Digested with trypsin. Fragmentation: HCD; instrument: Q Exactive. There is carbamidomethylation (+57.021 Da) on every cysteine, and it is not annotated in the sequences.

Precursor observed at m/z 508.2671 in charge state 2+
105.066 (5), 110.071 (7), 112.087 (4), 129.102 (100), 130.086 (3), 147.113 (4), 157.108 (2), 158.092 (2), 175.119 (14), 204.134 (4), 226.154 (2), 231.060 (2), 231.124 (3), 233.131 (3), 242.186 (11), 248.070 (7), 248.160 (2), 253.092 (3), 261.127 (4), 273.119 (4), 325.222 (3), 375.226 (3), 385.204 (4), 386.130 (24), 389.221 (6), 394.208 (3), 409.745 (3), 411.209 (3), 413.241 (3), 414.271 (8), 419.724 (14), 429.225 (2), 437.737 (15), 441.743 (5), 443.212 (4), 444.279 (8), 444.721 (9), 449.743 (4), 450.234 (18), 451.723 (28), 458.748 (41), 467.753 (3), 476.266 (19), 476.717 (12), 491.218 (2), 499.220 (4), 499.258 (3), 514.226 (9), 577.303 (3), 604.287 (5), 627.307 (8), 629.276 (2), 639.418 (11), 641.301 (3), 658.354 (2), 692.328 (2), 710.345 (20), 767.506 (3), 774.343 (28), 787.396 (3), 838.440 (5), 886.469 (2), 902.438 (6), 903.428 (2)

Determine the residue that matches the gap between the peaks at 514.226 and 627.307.
The gap amounts to 113.081; the matching residue is leucine or isoleucine (L/I) at residue mass 113.084.

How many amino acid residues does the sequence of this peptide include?
The peptide has 8 residues.

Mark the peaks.
774.343 -> y6, 451.723 -> y7^2, 386.130 -> y3, 710.345 -> y6-CH4SO, 476.266 -> parent-CH4SO^2, 419.724 -> y7-CH4SO^2, 242.186 -> b2, 514.226 -> y4, 627.307 -> y5, 110.071 -> immonium H, 902.438 -> y7, 389.221 -> b3, 441.743 -> b7^2, 838.440 -> y7-CH4SO, 443.212 -> y7-NH3^2, 375.226 -> b6-H2O^2, 325.222 -> b3-CH4SO, 499.258 -> parent-H2O^2, 231.060 -> y2-H2O

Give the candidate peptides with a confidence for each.
IKM(ox)LKHDD [99%]

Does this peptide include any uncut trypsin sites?
After K2 and K5; 2 in total.

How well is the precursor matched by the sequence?
Error in ppm: +2.8 (calculated m/z 508.2657).

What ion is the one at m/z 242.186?
The ion at m/z 242.186 is b2, corresponding to the first 2 residues (IK), charge 1+.

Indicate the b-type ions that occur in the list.
b2, b3 and b7.